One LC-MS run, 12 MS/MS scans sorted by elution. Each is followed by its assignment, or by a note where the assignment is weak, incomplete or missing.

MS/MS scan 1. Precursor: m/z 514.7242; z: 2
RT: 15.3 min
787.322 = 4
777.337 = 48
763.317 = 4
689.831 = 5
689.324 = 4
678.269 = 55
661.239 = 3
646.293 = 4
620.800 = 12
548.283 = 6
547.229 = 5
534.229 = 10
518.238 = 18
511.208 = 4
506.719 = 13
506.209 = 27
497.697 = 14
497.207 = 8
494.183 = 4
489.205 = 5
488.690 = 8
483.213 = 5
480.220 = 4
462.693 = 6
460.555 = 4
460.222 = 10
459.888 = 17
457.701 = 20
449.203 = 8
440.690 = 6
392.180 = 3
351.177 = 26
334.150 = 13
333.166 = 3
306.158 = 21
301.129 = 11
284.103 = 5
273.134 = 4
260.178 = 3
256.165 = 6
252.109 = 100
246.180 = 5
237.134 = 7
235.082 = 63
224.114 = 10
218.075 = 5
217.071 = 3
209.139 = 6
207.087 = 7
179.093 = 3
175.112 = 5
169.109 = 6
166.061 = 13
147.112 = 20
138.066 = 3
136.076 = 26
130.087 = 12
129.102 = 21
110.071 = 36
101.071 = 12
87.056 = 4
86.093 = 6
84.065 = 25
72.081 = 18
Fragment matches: [(252.11, "b2"), (235.08, "b2-NH3"), (678.27, "y5"), (777.34, "y6"), (110.07, "imm H"), (506.21, "precursor-NH3 2+"), (351.18, "b3"), (306.16, "y2"), (457.70, "y7 2+"), (518.24, "y4"), (72.08, "imm V"), (334.15, "b3-NH3"), (224.11, "a2"), (237.13, "int HV"), (209.14, "int HV-CO"), (483.21, "a4"), (511.21, "b4"), (494.18, "b4-NH3"), (87.06, "a1"), (333.17, "b3-H2O"), (661.24, "y5-NH3")]
Assignment: NHVC[Carbamidomethyl]PDRM (almost certain, 99%)
Specificity: one end was not made by the enzyme; Order taken from the database: P5-D6, R7-M8

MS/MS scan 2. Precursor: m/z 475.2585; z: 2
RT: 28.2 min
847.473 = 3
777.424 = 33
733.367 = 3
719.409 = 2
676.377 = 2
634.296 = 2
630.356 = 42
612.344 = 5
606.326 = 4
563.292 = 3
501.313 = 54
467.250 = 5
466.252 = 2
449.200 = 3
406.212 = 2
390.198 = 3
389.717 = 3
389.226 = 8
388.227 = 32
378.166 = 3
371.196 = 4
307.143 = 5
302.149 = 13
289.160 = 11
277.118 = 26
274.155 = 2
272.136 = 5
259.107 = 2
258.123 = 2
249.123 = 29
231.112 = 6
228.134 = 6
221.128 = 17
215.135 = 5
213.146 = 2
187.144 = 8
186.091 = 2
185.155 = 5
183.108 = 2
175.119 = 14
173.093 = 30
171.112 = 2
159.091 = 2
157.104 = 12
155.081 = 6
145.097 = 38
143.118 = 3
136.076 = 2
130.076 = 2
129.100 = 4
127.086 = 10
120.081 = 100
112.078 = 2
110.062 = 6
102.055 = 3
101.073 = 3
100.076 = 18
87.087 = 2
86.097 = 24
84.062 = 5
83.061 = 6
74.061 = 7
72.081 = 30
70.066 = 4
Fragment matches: [(120.08, "imm F"), (501.31, "y4"), (630.36, "y5"), (145.10, "a2"), (777.42, "y6"), (388.23, "y3"), (72.08, "imm V"), (173.09, "b2"), (249.12, "int TF"), (277.12, "int FE"), (86.10, "imm L/I"), (221.13, "int TF-CO"), (175.12, "y1"), (302.15, "b3-H2O"), (289.16, "y2"), (74.06, "imm T"), (155.08, "b2-H2O"), (231.11, "int TF-H2O"), (612.34, "y5-H2O"), (272.14, "y2-NH3"), (390.20, "int FEI"), (449.20, "b4"), (378.17, "int TFE"), (102.06, "imm E"), (259.11, "int FE-H2O"), (466.25, "precursor-H2O 2+")]
Assignment: ATFEIVNR (almost certain, 99%)
Specificity: one end was not made by the enzyme; Order taken from the database: A1-T2

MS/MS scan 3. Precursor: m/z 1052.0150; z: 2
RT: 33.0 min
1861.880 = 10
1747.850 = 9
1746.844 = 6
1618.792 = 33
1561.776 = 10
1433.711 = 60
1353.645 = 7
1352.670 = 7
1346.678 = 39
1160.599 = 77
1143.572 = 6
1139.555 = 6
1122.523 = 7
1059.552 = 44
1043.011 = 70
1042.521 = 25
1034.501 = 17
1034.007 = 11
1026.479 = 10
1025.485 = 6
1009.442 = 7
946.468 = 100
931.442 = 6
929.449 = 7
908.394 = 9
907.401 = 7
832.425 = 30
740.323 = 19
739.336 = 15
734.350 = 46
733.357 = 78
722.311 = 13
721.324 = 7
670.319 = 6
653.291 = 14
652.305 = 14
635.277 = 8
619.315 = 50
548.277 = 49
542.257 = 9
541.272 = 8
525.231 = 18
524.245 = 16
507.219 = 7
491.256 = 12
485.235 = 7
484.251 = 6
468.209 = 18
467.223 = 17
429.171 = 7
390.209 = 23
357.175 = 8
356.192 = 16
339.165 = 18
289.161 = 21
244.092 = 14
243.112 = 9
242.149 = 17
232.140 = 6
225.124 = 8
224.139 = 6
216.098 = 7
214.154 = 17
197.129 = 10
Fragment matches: [(946.47, "y10"), (733.36, "y8"), (1160.60, "y12"), (1043.01, "precursor-H2O 2+"), (1433.71, "y14"), (619.32, "y7"), (548.28, "y6"), (1059.55, "y11"), (1346.68, "y13"), (1618.79, "y16"), (832.43, "y9"), (1042.52, "y11-NH3"), (390.21, "y4"), (289.16, "y3"), (740.32, "b7-NH3"), (468.21, "b4-NH3"), (525.23, "b5-NH3"), (339.17, "b3-H2O"), (467.22, "b4-H2O"), (214.15, "a2"), (242.15, "b2"), (524.25, "b5-H2O"), (739.34, "b7-H2O"), (653.29, "b6-NH3"), (244.09, "int N[Deamidated]Q"), (652.31, "b6-H2O"), (491.26, "y5"), (1561.78, "y15"), (1861.88, "y18"), (542.26, "b5"), (1747.85, "y17 isotope"), (225.12, "b2-NH3"), (357.18, "b3"), (216.10, "int QS"), (929.45, "y10-NH3"), (1353.65, "b12-NH3"), (429.17, "int N[Deamidated]QGQ"), (485.24, "b4"), (670.32, "b6"), (224.14, "b2-H2O"), (1139.56, "b10-H2O"), (1746.84, "y17"), (931.44, "y18 2+"), (232.14, "y2"), (1143.57, "y12-NH3")]
Assignment: QLN[Deamidated]QGQSWTINVNAGTTGGR (highly likely, 85%); QLNQ[Deamidated]GQSWTINVNAGTTGGR (less likely, 10%)
The peaks do not settle the modification site.
Protein: (wild Malaysian banana) hypothetical protein (GSMUA_179380.1, A0A804JN51); Order taken from the database: Q1-L2, G19-R20

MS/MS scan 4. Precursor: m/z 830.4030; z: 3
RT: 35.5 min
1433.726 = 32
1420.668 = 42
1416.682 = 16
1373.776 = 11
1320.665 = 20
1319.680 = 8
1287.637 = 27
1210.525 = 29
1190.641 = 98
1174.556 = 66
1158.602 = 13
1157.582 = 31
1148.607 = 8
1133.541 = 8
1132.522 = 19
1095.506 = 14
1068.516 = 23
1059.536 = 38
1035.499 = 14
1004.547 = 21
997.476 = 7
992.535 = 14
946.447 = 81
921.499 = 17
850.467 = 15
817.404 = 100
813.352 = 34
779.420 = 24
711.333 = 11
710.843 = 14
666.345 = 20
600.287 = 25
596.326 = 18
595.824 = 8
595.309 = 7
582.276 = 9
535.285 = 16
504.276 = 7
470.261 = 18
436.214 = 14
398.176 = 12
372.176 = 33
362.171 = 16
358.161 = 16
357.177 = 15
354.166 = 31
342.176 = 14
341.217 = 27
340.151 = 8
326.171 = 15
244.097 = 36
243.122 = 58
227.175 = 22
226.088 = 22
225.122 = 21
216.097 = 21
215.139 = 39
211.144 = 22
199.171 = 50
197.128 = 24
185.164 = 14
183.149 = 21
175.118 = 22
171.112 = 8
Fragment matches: [(1420.67, "y13"), (813.35, "b8"), (1210.53, "y11"), (779.42, "y7"), (1068.52, "b11"), (175.12, "y1"), (535.29, "y5"), (1095.51, "y10"), (436.21, "y4"), (710.84, "y13 2+"), (398.18, "b8-H2O 2+"), (997.48, "b10")]
Assignment: GHTDMVTAIAAPIDNSDMIVSSSR with an M+1 precursor (highly likely, 90%)
Order taken from the database: G1-A8, I9-A10, P12-I13, N15-D17, M18-I19

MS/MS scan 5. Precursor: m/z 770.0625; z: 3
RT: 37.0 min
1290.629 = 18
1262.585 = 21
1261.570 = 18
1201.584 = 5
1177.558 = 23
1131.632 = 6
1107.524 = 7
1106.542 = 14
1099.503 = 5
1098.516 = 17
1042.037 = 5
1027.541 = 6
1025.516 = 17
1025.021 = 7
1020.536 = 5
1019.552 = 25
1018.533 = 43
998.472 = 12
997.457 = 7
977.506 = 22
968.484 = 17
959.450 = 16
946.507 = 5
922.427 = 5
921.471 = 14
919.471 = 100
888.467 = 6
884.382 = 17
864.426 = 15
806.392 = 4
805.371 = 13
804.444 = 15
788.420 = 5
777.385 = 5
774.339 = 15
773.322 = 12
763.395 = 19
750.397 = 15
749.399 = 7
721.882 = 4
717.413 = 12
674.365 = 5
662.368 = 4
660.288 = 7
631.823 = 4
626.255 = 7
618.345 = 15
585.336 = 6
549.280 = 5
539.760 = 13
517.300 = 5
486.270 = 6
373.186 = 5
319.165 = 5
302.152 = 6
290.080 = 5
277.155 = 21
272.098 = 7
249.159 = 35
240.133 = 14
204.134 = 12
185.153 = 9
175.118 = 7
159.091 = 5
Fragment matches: [(977.51, "y9"), (763.40, "precursor-H2O 3+"), (968.48, "y17 2+"), (1025.52, "y18 2+ isotope"), (959.45, "b8"), (864.43, "y8"), (750.40, "y7 isotope"), (240.13, "b2-H2O"), (175.12, "y1"), (749.40, "y7"), (1025.02, "y18 2+"), (888.47, "y16 2+"), (302.15, "y3-NH3"), (788.42, "y14 2+"), (549.28, "y5"), (674.37, "y12 2+"), (1201.58, "b10"), (721.88, "b12 2+"), (662.37, "y6")]
Assignment: EKLC[Carbamidomethyl]EAVEELKLDSLVMGSR with an M+2 precursor (almost certain, 99%)
Order taken from the database: E1-K2, E5-A6, V7-E8, E9-L10, V16-S19

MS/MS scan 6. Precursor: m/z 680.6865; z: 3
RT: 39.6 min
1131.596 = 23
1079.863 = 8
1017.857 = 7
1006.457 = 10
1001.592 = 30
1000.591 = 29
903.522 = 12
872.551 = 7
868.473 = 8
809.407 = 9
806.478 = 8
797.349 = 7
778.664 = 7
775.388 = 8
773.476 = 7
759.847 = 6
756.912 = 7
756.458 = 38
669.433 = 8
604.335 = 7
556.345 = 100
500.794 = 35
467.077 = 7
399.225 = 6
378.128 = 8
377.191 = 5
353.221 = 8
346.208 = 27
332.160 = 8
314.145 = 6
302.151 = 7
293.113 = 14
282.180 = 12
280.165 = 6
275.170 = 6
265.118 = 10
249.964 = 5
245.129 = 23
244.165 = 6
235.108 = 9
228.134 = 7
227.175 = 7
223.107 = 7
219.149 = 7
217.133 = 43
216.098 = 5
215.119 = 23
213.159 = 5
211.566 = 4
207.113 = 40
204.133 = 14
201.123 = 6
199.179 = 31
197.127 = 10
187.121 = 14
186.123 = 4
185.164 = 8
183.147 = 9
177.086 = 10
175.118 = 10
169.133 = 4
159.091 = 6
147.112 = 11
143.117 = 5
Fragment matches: [(556.35, "y6"), (756.46, "y8"), (500.79, "y10 2+"), (346.21, "y4"), (204.13, "y2"), (903.52, "y9"), (282.18, "int PIA"), (147.11, "y1"), (809.41, "y17-NH3 2+"), (669.43, "y7"), (332.16, "int PFS"), (223.11, "a2"), (302.15, "int GPF"), (275.17, "y3"), (216.10, "int TGG"), (186.12, "y2-H2O")]
Assignment: SYGPFGNTGGTPFSLPIAAGK with an M+1 precursor (highly likely, 85%); something unlisted (less likely, 15%)
Order taken from the database: S1-T11, P16-I17

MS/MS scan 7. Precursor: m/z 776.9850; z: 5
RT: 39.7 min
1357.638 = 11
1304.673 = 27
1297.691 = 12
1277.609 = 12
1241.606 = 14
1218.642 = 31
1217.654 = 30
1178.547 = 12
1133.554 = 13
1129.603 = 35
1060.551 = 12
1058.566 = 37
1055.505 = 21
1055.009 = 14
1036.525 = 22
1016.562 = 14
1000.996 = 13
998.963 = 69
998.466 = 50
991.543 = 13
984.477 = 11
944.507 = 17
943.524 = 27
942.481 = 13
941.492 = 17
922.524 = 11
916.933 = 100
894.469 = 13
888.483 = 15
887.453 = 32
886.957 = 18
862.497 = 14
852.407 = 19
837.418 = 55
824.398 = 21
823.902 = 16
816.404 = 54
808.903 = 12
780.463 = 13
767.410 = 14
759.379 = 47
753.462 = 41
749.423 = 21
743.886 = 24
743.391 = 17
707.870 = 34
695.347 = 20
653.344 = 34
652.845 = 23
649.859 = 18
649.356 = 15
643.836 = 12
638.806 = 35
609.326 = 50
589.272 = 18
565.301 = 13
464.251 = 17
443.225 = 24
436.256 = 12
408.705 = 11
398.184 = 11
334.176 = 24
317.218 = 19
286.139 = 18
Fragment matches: [(916.93, "b18 2+"), (998.96, "b19 2+ isotope"), (837.42, "y17 2+"), (998.47, "b19 2+"), (759.38, "b15 2+"), (1058.57, "y10"), (638.81, "b13 2+"), (1129.60, "y11"), (707.87, "y14 2+"), (887.45, "y18 2+ isotope"), (943.52, "y9"), (743.89, "y15 2+ isotope"), (1055.51, "b20 2+ isotope"), (824.40, "b16 2+ isotope"), (695.35, "b14 2+"), (317.22, "y3"), (852.41, "b17 2+"), (589.27, "b12 2+"), (286.14, "int GEV"), (886.96, "y18 2+"), (743.39, "y15 2+"), (823.90, "b16 2+"), (1055.01, "b20 2+"), (780.46, "y8"), (565.30, "y11 2+"), (808.90, "y16 2+")]
Assignment: HFGGSGGTPHEIVLQEGEYLVGMAGEVAN[Deamidated]YHGAVVLGK (highly likely, 85%); something unlisted (less likely, 15%)
Protein: (wild Malaysian banana) hypothetical protein (GSMUA_228920.1, A0A804KI35); Order taken from the database: H1-I12, G25-V27, H31-V35, L36-K38

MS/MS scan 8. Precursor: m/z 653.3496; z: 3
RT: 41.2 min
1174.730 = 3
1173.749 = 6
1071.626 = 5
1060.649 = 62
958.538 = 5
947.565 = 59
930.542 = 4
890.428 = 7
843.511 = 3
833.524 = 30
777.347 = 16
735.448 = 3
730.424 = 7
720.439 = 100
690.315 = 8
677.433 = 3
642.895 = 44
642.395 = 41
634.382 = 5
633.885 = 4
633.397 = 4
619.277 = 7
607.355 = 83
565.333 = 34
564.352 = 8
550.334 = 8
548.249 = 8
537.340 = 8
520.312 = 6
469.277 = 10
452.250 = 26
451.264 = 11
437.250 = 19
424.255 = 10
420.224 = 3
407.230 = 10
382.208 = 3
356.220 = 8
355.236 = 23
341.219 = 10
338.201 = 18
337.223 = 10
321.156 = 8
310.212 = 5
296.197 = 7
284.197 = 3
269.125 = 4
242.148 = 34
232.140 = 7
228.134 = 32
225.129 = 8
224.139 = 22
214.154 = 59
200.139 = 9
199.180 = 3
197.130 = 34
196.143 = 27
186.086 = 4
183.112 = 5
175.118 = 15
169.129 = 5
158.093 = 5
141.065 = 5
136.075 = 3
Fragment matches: [(777.35, "y8"), (175.12, "y1"), (690.32, "y7"), (232.14, "y2"), (619.28, "y6"), (890.43, "y9"), (158.09, "a2"), (186.09, "b2"), (269.13, "b3-H2O"), (382.21, "b4-H2O")]
Assignment: NATLGGAISGLLISAASNN[Deamidated]GR (more likely than not, 75%); NATLGGAISGLLISAASN[Deamidated]NGR (less likely, 10%); something unlisted (less likely, 15%)
The peaks do not settle the modification site.

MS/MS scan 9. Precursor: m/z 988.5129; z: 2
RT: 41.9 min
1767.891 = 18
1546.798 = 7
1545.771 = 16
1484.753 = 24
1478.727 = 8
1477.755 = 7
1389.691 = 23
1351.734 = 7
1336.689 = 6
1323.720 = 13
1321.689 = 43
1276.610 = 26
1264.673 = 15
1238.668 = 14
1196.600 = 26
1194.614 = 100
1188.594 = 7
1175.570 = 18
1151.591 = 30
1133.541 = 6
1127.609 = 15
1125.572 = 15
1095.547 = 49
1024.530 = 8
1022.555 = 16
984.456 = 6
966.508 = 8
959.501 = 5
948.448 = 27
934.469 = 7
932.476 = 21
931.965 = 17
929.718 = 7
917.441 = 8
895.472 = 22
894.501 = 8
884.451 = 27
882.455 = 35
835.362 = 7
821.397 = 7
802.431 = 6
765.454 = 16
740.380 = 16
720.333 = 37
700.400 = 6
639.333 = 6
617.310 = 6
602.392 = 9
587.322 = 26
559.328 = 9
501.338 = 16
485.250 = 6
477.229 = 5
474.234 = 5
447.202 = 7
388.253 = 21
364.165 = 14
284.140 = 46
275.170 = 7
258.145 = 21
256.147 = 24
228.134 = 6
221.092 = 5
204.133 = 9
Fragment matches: [(720.33, "y7"), (948.45, "y9"), (1276.61, "y12"), (587.32, "b6"), (1389.69, "y13"), (1175.57, "y11"), (931.97, "y18 2+"), (1545.77, "y15"), (364.17, "y3"), (1238.67, "b12-H2O"), (204.13, "y2"), (835.36, "y8"), (700.40, "b7"), (228.13, "int GGL"), (474.23, "int PGYGV")]
Assignment: LPGYGVITNIIN[Deamidated]GGLEC[Carbamidomethyl]GK (almost certain, 99%)
Order taken from the database: P2-Y4, G5-V6, N9-I10, G13-E16, G18-K19

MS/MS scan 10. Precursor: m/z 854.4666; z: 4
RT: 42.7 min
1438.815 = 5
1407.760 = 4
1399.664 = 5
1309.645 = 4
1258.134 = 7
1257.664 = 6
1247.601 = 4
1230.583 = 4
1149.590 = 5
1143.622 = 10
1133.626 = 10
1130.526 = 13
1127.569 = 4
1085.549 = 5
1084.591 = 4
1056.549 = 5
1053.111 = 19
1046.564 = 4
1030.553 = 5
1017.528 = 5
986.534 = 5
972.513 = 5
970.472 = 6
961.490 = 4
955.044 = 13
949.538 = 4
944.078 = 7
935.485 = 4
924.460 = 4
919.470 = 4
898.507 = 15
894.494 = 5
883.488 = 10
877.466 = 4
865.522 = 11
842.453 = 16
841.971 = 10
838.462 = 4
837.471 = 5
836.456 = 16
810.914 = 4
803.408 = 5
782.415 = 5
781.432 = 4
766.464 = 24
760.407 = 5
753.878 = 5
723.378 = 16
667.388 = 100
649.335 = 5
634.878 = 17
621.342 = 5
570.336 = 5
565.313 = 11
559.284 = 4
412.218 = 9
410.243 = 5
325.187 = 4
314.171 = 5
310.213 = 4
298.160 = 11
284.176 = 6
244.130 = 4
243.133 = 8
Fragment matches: [(667.39, "y6"), (766.46, "y7"), (1053.11, "y19 2+"), (898.51, "y16 2+"), (955.04, "y17 2+"), (865.52, "y8"), (841.97, "y15 2+"), (412.22, "b4"), (243.13, "int LE"), (1030.55, "b9-H2O"), (570.34, "y5"), (1149.59, "b10"), (559.28, "b5"), (310.21, "int PVI"), (244.13, "int DK"), (838.46, "y22 3+"), (325.19, "int PIN"), (1309.65, "b11")]
Assignment: SPINFVDKFTC[Carbamidomethyl]PVILFQGLEDKVVPPVQAR with an M+1 precursor (highly likely, 90%)
Order taken from the database: S1-N4, V6-K8, F9-T10, P12-V13, F16-K22, P26-R30

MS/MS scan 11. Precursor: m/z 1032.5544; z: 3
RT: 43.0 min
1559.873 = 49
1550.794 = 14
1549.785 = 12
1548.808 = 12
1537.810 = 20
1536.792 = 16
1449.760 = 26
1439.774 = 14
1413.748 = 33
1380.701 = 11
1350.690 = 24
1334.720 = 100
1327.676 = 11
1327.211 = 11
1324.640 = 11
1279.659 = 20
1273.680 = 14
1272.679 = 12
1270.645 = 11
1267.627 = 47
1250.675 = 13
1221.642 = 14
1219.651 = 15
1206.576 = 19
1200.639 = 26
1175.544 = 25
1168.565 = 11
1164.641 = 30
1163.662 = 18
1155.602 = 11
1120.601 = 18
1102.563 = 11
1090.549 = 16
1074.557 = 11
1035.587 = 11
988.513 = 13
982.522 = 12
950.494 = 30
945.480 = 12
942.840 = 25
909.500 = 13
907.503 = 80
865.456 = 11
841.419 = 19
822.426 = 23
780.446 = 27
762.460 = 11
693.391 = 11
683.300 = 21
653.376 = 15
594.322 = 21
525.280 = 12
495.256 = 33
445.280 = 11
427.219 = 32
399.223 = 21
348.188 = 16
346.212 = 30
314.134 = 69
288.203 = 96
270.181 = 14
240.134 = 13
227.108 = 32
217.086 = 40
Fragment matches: [(1334.72, "y25 2+"), (314.13, "b3"), (217.09, "b2"), (495.26, "y5"), (427.22, "b4"), (1164.64, "y11"), (950.49, "y9"), (346.21, "int VVF"), (1449.76, "y14"), (1350.69, "y13"), (822.43, "y8"), (594.32, "y6"), (399.22, "a4"), (683.30, "int PEVNNE"), (1279.66, "y12"), (1206.58, "b11"), (348.19, "y4"), (1221.64, "y23 2+"), (1439.77, "y27 2+"), (270.18, "int VVA"), (1548.81, "y15"), (693.39, "y7")]
Assignment: SEPIPEVNNEPVKIVVADTLQEVVFGSGK with an M+1 precursor (almost certain, 99%)
Protein: Protein disulfide-isomerase (GSMUA_294030.1, A0A804HSF4); Order taken from the database: S1-E2, P5-E6, V7-P11, V12-I14, T19-L20, G26-K29

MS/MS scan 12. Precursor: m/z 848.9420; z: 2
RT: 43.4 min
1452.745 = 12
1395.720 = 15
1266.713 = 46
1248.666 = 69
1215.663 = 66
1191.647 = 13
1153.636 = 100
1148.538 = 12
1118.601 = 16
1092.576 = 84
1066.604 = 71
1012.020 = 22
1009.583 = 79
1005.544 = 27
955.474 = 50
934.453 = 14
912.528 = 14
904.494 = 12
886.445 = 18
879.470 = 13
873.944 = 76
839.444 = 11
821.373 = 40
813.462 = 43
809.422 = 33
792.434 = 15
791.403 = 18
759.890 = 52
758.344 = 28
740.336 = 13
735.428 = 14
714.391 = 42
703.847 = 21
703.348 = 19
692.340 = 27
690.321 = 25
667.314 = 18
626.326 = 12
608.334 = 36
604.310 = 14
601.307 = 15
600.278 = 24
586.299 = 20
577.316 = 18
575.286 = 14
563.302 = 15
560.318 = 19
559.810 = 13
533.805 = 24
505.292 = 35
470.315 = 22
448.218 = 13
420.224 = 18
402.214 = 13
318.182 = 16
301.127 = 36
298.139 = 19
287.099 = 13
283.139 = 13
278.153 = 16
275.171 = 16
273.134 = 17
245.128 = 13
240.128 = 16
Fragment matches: [(1092.58, "y9"), (1248.67, "y11"), (1005.54, "y8"), (692.34, "y5"), (586.30, "b7-H2O"), (791.40, "y6"), (420.22, "a5"), (278.15, "y2"), (1395.72, "y12"), (563.30, "y4"), (604.31, "b7"), (283.14, "b4-H2O"), (448.22, "b5"), (1191.65, "y10"), (904.49, "y7"), (1452.75, "y13"), (839.44, "precursor-H2O 2+")]
Assignment: AATGFGVSTLVEWVMK with an M+1 precursor (almost certain, 99%)
Protein: (wild Malaysian banana) hypothetical protein (GSMUA_33590.1, A0A804JXZ6); Order taken from the database: A1-T3, W13-V14, M15-K16

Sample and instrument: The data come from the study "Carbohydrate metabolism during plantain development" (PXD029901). Sample species: Musa AAB Group. Lyophilized fruit pulp; phenol extraction with ammonium acetate precipitation; 20 µg protein trypsin digested, C18 spin column cleanup; Ultimate 3000 UPLC with Q Exactive Orbitrap; label-free quantification in Progenesis with Mascot search. Sample details: material: fruit pulp; extract: phenol extraction, ammonium acetate precipitation, tryptic digest. The protease here was trypsin. Measured on Q Exactive.